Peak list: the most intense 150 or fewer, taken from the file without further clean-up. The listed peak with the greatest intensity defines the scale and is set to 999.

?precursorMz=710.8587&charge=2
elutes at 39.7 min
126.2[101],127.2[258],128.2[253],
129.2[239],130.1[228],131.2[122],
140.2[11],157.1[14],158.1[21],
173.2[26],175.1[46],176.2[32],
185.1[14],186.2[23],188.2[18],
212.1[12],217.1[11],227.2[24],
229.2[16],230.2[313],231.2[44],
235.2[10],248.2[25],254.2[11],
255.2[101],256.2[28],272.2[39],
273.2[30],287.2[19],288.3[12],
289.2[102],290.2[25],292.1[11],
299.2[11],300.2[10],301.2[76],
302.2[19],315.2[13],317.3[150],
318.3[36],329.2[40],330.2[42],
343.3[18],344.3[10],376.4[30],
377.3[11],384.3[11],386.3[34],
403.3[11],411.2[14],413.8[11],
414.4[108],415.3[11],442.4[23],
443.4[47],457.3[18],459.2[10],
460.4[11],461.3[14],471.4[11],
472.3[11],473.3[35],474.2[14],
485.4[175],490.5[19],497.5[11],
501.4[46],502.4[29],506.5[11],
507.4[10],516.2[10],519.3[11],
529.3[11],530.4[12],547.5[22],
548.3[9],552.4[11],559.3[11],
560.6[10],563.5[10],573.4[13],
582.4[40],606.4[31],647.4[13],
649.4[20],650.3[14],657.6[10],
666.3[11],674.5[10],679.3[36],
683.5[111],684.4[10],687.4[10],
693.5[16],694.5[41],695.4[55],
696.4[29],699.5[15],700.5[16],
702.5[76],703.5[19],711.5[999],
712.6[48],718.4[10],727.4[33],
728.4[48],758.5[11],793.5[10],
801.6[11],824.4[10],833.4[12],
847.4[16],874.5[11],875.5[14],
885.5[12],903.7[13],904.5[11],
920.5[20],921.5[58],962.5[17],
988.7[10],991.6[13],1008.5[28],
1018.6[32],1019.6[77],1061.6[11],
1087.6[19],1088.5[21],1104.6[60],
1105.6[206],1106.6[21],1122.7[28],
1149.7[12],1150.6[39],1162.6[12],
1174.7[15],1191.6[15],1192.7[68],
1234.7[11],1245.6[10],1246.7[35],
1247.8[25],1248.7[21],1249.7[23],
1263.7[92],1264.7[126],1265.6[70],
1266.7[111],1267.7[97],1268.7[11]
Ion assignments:
175.1 → y1
272.2 → y2
403.3 → y3
460.4 → y4
547.5 → y5
694.5 → y6
920.5 → y8
1104.6 → y10
317.3 → b1
414.4 → b2
501.4 → b3
727.4 → b5
874.5 → b6
1018.6 → b8
1149.7 → b9
1246.7 → b10
254.2 → y2-H2O
443.4 → y4-NH3
529.3 → y5-H2O
1087.6 → y10-NH3
289.2 → a1
473.3 → a3
415.3 → b2+i
548.3 → y5+i
1247.8 → b10+i
Call: [+229.1629]-SPSPEFSGMPR
Certainty: almost certain
Next best: none
PTMs: a TMT 6/10/11-plex tag on the N-terminus
Formula: C59[13C]4H98N15[15N]O19S
Share of listed intensity explained: 14%
Cleavages seen: 9 of 10
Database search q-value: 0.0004
Precursor neutral mass: 1419.703 Da
Residues whose order the peaks leave open: P4-E5

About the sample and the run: Source organism: Homo sapiens. The digesting enzyme was trypsin. Acquired on Orbitrap Fusion with HCD. MS2 resolution: low (0.5 m/z tolerance).